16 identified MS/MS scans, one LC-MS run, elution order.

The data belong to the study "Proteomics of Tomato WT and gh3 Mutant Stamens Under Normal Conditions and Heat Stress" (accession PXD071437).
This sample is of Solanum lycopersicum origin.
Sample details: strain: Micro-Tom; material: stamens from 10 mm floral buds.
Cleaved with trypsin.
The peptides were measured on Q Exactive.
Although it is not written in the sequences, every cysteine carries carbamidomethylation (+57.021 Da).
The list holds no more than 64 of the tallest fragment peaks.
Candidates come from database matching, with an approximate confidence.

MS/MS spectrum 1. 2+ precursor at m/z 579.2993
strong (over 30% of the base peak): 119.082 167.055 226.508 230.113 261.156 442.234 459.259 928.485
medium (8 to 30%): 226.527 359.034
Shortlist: {"TQNLQNPTNK": "fairly confident"}
Precursor mass error: +0.3 ppm; Organism: Solanum lycopersicum; Precursor neutral mass: 1156.584 Da
Peak labels:
* 230.113 = b2
* 261.156 = y2
* 442.234 = y4-NH3
* 459.259 = y4
* 928.485 = y8

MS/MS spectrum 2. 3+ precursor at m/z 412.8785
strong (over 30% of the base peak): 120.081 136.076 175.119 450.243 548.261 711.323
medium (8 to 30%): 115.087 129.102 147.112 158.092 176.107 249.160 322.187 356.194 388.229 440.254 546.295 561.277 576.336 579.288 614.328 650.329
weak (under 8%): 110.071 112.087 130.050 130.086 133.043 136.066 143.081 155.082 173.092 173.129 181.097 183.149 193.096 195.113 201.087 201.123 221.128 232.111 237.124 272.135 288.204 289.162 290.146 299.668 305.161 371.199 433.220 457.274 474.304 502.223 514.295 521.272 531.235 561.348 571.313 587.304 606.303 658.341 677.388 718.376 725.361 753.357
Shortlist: {"KVETEAEQFR": "confident"}
Precursor mass error: -0.8 ppm; Precursor neutral mass: 1235.614 Da
Peak labels:
* 112.087 = Imm-R-NH3
* 120.081 = Imm-F
* 158.092 = y1-NH3
* 175.119 = y1
* 290.146 = y4++
* 305.161 = y2-NH3
* 322.187 = y2
* 433.220 = y3-NH3
* 440.254 = b4-H2O
* 450.243 = y3
* 561.277 = y4-H2O
* 579.288 = y4
* 587.304 = b5
* 650.329 = y5
* 658.341 = b6

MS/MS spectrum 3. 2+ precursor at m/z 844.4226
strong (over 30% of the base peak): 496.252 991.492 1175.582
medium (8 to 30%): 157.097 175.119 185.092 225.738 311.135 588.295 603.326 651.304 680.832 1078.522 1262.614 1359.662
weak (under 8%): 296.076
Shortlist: {"LASGPSPSPYQQGATAR": "fairly confident"}
Precursor mass error: -1.1 ppm; Organism: Solanum lycopersicum; Precursor neutral mass: 1686.831 Da
Peak labels:
* 157.097 = internal PS-CO
* 175.119 = y1
* 185.092 = internal PS
* 496.252 = y9++
* 588.295 = y11++
* 603.326 = y6
* 991.492 = y9
* 1078.522 = y10
* 1175.582 = y11
* 1262.614 = y12
* 1359.662 = y13

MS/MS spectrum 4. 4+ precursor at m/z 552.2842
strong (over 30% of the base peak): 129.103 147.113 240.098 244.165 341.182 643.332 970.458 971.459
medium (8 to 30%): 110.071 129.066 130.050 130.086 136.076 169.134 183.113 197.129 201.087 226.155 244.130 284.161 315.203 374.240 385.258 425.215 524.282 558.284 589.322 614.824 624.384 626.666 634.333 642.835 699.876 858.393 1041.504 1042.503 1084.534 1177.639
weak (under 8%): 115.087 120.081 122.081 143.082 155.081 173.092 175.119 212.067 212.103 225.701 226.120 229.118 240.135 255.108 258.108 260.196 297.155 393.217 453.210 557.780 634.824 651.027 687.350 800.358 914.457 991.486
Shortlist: {"[Acetyl]-SQAAEEDKKPGGDQVHINLK": "fairly confident"}
Precursor mass error: +2.3 ppm; Organism: Solanum lycopersicum; Precursor neutral mass: 2205.108 Da
Peak labels:
* 110.071 = Imm-H
* 129.103 = y1-H2O
* 130.050 = b1
* 130.086 = y1-NH3
* 147.113 = y1
* 212.103 = internal PGG
* 240.098 = b2-H2O
* 244.165 = y4++
* 258.108 = b2
* 260.196 = y2
* 374.240 = y3
* 393.217 = y11+++
* 589.322 = y11++
* 624.384 = y5
* 626.666 = y17+++
* 687.350 = b19+++
* 1177.639 = y11

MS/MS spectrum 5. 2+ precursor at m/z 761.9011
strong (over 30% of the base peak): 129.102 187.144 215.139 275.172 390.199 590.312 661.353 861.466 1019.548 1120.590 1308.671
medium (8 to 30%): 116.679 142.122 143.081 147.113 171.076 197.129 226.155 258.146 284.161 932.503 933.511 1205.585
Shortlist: {"ITSTTSATVASIDQK": "confident"}
Precursor mass error: -0.6 ppm; Organism: Solanum lycopersicum; Precursor neutral mass: 1521.788 Da
Peak labels:
* 129.102 = y1-H2O
* 147.113 = y1
* 187.144 = a2
* 197.129 = b2-H2O
* 215.139 = b2
* 258.146 = y2-NH3
* 275.172 = y2
* 284.161 = b3-H2O
* 390.199 = y3
* 590.312 = y5
* 661.353 = y6
* 861.466 = y8
* 932.503 = y9
* 1019.548 = y10
* 1120.590 = y11
* 1308.671 = y13

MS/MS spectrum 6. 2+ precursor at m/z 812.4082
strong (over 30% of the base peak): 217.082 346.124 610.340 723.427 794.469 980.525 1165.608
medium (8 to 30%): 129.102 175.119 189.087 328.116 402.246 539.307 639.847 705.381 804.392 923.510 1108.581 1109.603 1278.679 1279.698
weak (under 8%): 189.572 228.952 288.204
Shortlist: {"SEELGQGEAIAHNLR": "confident"}
Precursor mass error: +0.4 ppm; Organism: Solanum lycopersicum; Precursor neutral mass: 1622.802 Da
Peak labels:
* 175.119 = y1
* 189.087 = a2
* 217.082 = b2
* 288.204 = y2
* 328.116 = b3-H2O
* 346.124 = b3
* 402.246 = y3
* 539.307 = y4
* 610.340 = y5
* 639.847 = y12++
* 723.427 = y6
* 794.469 = y7
* 923.510 = y8
* 980.525 = y9
* 1108.581 = y10
* 1165.608 = y11
* 1278.679 = y12

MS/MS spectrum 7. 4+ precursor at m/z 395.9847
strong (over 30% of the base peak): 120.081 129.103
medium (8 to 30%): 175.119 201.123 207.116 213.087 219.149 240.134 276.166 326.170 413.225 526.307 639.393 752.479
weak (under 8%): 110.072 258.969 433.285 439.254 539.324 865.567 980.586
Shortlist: {"FVEKPDLLLLHTR": "confident"}
Precursor mass error: +0.7 ppm; Organism: Solanum lycopersicum; Precursor neutral mass: 1579.910 Da
Peak labels:
* 110.072 = Imm-H
* 120.081 = Imm-F
* 175.119 = y1
* 207.116 = y3++
* 213.087 = internal PD
* 219.149 = a2
* 276.166 = y2
* 326.170 = internal PDL
* 413.225 = y3
* 433.285 = y7++
* 439.254 = internal PDLL
* 526.307 = y4
* 539.324 = y9++
* 639.393 = y5
* 752.479 = y6
* 865.567 = y7
* 980.586 = y8

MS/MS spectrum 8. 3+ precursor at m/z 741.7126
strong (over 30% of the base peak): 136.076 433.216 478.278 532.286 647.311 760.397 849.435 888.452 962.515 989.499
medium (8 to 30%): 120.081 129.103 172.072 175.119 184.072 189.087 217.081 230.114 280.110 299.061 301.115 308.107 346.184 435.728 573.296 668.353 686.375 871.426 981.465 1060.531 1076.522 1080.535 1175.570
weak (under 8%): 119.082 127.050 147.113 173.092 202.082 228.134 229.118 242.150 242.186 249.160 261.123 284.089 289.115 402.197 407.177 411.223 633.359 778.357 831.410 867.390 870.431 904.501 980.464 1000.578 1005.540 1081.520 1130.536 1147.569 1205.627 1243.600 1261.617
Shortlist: {"SELKDLYINSATQIDVSGNR": "confident"}
Precursor mass error: -0.9 ppm; Organism: Solanum lycopersicum; Precursor neutral mass: 2222.116 Da
Peak labels:
* 136.076 = Imm-Y
* 172.072 = internal GN
* 173.092 = internal AT
* 175.119 = y1
* 184.072 = internal NS-H2O
* 189.087 = a2
* 202.082 = internal NS
* 217.081 = b2
* 228.134 = internal IN
* 229.118 = internal DL
* 230.114 = internal TQ
* 242.150 = internal QI
* 242.186 = internal LK
* 346.184 = y3
* 433.216 = y4
* 435.728 = y8-H2O++
* 532.286 = y5
* 573.296 = b5
* 647.311 = y6
* 668.353 = b12++
* 686.375 = b6
* 760.397 = y7
* 849.435 = b7
* 870.431 = y8-H2O
* 871.426 = y8-NH3
* 888.452 = y8
* 962.515 = b8
* 989.499 = y9
* 1060.531 = y10
* 1130.536 = y11-NH3
* 1147.569 = y11
* 1243.600 = y12-H2O
* 1261.617 = y12

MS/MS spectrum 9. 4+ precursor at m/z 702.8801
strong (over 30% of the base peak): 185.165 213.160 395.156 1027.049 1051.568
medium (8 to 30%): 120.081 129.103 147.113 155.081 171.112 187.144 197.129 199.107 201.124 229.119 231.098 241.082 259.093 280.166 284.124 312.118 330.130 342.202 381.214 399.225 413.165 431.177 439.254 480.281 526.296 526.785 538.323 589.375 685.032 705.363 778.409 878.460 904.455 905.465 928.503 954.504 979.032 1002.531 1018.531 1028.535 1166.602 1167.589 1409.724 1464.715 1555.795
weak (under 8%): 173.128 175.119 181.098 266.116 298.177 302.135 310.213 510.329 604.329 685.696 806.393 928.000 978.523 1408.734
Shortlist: {"LVEEATIPTVTVFNKDPNNHPFVVK": "confident"}
Precursor mass error: +2.0 ppm; Organism: Solanum lycopersicum; Precursor neutral mass: 2807.491 Da
Peak labels:
* 120.081 = Imm-F
* 129.103 = y1-H2O
* 147.113 = y1
* 171.112 = internal PT-CO
* 173.128 = y3++
* 181.098 = internal PT-H2O
* 185.165 = a2
* 199.107 = internal PT
* 201.124 = internal TV
* 213.160 = b2
* 229.119 = internal VE
* 231.098 = internal EE-CO
* 241.082 = internal EE-H2O
* 259.093 = internal EE
* 280.166 = internal PTV-H2O
* 284.124 = internal EAT-H2O
* 298.177 = internal PTV
* 302.135 = internal EAT
* 312.118 = internal EEA-H2O
* 330.130 = internal EEA
* 342.202 = b3
* 399.225 = internal PTVT
* 431.177 = internal EEAT
* 526.296 = y9++
* 589.375 = y5
* 685.032 = y18+++
* 778.409 = y13++
* 878.460 = y15++
* 928.000 = b17++
* 928.503 = b17++ M+1
* 954.504 = b9
* 978.523 = y17++
* 979.032 = y17++ M+1
* 1018.531 = y18-NH3++
* 1027.049 = y18++
* 1051.568 = y9
* 1166.602 = y10
* 1408.734 = y12
* 1555.795 = y13

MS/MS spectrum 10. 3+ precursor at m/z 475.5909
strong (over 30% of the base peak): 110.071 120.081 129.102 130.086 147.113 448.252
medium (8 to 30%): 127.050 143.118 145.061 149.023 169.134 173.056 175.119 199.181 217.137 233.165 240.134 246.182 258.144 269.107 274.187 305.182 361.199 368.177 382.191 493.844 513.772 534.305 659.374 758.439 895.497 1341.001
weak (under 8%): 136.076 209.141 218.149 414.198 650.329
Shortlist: {"DGLLMHVAQDVVK": "confident"}
Precursor mass error: +1.1 ppm; Organism: Solanum lycopersicum; Precursor neutral mass: 1423.751 Da
Peak labels:
* 110.071 = Imm-H
* 129.102 = y1-H2O
* 130.086 = y1-NH3
* 145.061 = a2
* 147.113 = y1
* 173.056 = b2
* 246.182 = y2
* 258.144 = a3
* 269.107 = internal MH
* 368.177 = internal MHV
* 382.191 = internal LMH
* 414.198 = internal VAQD
* 448.252 = y8++
* 513.772 = y9++
* 659.374 = y6
* 758.439 = y7
* 895.497 = y8

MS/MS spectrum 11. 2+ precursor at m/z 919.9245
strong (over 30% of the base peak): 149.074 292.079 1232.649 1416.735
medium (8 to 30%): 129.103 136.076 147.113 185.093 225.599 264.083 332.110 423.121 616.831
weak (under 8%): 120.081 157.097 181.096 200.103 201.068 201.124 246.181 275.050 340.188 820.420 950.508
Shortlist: {"MCMPSPSVEQFVEAVK": "fairly confident"}
Precursor mass error: -3.7 ppm; Organism: Solanum lycopersicum; Precursor neutral mass: 1837.834 Da
Peak labels:
* 120.081 = Imm-F
* 129.103 = y1-H2O
* 147.113 = y1
* 157.097 = internal PS-CO
* 185.093 = internal PS
* 246.181 = y2
* 264.083 = a2
* 292.079 = b2
* 423.121 = b3
* 616.831 = y11++
* 1232.649 = y11
* 1416.735 = y13

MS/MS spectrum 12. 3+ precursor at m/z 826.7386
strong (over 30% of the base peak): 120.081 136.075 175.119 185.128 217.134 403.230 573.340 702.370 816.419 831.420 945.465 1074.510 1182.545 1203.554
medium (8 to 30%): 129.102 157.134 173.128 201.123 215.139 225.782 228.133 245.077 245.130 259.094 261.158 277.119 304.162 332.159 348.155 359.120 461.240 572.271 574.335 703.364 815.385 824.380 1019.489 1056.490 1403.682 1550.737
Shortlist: {"LAEFLEQPFSLEEENEGIVER": "confident"}
Precursor mass error: -0.9 ppm; Organism: Solanum lycopersicum; Precursor neutral mass: 2477.194 Da
Peak labels:
* 120.081 = Imm-F
* 157.134 = a2
* 173.128 = internal SL-CO
* 175.119 = y1
* 185.128 = b2
* 201.123 = internal SL
* 217.134 = internal PF-CO
* 245.130 = internal PF
* 259.094 = internal EE
* 261.158 = internal FL
* 277.119 = internal EF
* 304.162 = y2
* 332.159 = internal PFS
* 348.155 = internal AEF
* 403.230 = y3
* 461.240 = b4
* 573.340 = y5
* 702.370 = y6
* 703.364 = b6
* 815.385 = y14-H2O++
* 816.419 = y7
* 831.420 = b7
* 945.465 = y8
* 1056.490 = y9-H2O
* 1074.510 = y9
* 1203.554 = y10
* 1403.682 = y12
* 1550.737 = y13

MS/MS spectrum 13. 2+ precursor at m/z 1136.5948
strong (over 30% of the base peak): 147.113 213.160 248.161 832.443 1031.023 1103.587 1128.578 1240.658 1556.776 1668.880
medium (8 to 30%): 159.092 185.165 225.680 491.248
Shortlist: {"LVASTSCSLLHTAVDLINETK": "fairly confident"}
Precursor mass error: -1.3 ppm; Organism: Solanum lycopersicum; Precursor neutral mass: 2271.175 Da
Peak labels:
* 147.113 = y1
* 185.165 = a2
* 213.160 = b2
* 248.161 = y2
* 491.248 = y4
* 832.443 = y7
* 1103.587 = y10
* 1240.658 = y11
* 1668.880 = b16

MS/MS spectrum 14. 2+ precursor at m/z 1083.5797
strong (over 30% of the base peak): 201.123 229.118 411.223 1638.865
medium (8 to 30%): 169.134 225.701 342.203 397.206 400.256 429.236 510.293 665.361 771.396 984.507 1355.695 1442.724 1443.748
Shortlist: {"DILSVPVSTVTADSIFSTVSK": "fairly confident"}
Precursor mass error: -0.9 ppm; Organism: Solanum lycopersicum; Precursor neutral mass: 2165.145 Da
Peak labels:
* 201.123 = a2
* 229.118 = b2
* 342.203 = b3
* 411.223 = b4-H2O
* 429.236 = b4
* 510.293 = b5-H2O
* 771.396 = y15++
* 1355.695 = y13
* 1442.724 = y14
* 1638.865 = y16

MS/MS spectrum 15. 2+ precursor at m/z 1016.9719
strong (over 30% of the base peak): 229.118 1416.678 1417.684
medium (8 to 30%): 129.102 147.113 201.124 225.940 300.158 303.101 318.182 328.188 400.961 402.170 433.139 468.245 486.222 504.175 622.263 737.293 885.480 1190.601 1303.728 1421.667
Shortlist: {"ADMDALPIQELVDWECK": "fairly confident"}
Precursor mass error: +0.5 ppm; Organism: Solanum lycopersicum; Precursor neutral mass: 2031.929 Da
Peak labels:
* 129.102 = y1-H2O
* 147.113 = y1
* 328.188 = internal LVD
* 433.139 = b4
* 468.245 = internal PIQE
* 504.175 = b5
* 622.263 = y4
* 737.293 = y5
* 1416.678 = y11
* 1417.684 = y11 M+1

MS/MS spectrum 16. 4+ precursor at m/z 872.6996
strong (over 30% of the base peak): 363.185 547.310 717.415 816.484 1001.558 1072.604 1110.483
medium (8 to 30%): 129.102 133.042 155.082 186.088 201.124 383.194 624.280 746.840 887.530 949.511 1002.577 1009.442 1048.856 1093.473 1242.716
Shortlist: {"TPGHPENFETPGVEVTTGPLGQGIANAVGLALSEK": "fairly confident"}
Precursor mass error: +1.8 ppm; Organism: Solanum lycopersicum; Precursor neutral mass: 3486.769 Da
Peak labels:
* 129.102 = y1-H2O
* 155.082 = internal PG
* 186.088 = internal GQ
* 201.124 = internal VT
* 363.185 = y3
* 383.194 = internal PGVE
* 547.310 = y5
* 624.280 = b12-NH3++
* 717.415 = y7
* 746.840 = b14++
* 816.484 = y8
* 887.530 = y9
* 1001.558 = y10
* 1009.442 = b9
* 1072.604 = y11
* 1093.473 = b10-NH3
* 1110.483 = b10
* 1242.716 = y13